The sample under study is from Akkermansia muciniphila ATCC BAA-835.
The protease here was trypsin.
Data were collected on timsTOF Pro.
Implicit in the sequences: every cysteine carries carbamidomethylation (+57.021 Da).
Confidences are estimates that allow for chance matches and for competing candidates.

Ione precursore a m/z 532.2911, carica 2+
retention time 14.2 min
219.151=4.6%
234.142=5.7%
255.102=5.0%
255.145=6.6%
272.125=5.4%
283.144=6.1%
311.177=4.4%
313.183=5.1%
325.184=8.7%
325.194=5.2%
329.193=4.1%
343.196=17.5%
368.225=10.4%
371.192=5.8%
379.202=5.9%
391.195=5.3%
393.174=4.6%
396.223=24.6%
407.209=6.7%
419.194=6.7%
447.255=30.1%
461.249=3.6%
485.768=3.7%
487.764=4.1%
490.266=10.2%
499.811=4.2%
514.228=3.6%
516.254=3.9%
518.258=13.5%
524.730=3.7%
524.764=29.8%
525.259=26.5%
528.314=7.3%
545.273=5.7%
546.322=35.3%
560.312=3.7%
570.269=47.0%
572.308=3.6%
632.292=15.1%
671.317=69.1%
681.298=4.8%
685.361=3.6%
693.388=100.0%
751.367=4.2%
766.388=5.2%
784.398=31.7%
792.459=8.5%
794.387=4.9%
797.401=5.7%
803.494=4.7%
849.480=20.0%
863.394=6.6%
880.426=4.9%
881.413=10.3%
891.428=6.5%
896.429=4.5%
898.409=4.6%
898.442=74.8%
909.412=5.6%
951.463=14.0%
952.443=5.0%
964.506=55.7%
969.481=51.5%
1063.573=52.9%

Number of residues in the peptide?
Its length is 11 residues.

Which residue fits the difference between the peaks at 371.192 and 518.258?
Taking the difference yields 147.066, in agreement with phenylalanine (F), residue mass 147.068.

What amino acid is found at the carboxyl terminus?
Lysine [K].

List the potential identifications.
VN[+0.9840]GVFVGGVSK (firm)

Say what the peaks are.
y2 (234.14), y5 (447.26), y6 (546.32), y7 (693.39), y8 (792.46), y9 (849.48), y10 (964.51), b3 (272.13), b4 (371.19), b5 (518.26), y6-H2O (528.31), a4 (343.20), a5 (490.27), prec (1063.57), int(N[+0.9840]GVF) (419.19)

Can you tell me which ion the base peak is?
Identity of m/z 693.388: y7 - the last 7 residues (FVGGVSK), charge 1+.

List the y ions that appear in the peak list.
y2, y5, y6, y7, y8, y9 and y10.